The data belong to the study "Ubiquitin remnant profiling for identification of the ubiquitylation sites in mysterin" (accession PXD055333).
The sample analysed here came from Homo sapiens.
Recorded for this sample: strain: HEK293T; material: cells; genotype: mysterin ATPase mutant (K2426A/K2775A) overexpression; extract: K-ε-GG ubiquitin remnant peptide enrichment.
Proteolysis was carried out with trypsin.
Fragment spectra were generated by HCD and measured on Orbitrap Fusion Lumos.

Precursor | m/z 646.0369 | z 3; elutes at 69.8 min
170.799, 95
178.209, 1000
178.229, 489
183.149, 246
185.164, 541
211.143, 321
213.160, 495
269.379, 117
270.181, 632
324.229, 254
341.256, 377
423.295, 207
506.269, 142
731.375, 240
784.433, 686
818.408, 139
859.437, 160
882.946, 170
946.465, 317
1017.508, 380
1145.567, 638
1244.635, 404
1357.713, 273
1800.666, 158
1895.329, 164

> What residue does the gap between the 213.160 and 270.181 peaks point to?
Observed 57.021, residue mass 57.021, matched to glycine (G).

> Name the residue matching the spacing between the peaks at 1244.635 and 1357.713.
The distance between the peaks is 113.078, which fits the residue mass of leucine or isoleucine (L/I), 113.084.

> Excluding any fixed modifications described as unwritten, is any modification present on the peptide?
Yes. What should be reported: a diglycine remnant of ubiquitin on K15.

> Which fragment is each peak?
183.149	int. PI-CO
185.164	a(2)+
211.143	int. PI
213.160	b(2)+
270.181	b(3)+
324.229	int. PII
423.295	int. VPII
731.375	y(5)+
784.433	y(13)++
859.437	y(6)+
946.465	y(7)+
1017.508	y(8)+
1145.567	y(9)+
1244.635	y(10)+
1357.713	y(11)+

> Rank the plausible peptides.
VLGVPIIVQASQAEK(gg)NR (99%)

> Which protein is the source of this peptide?
RNA-binding protein 39 (RBM39, Q14498), residues 218 to 234.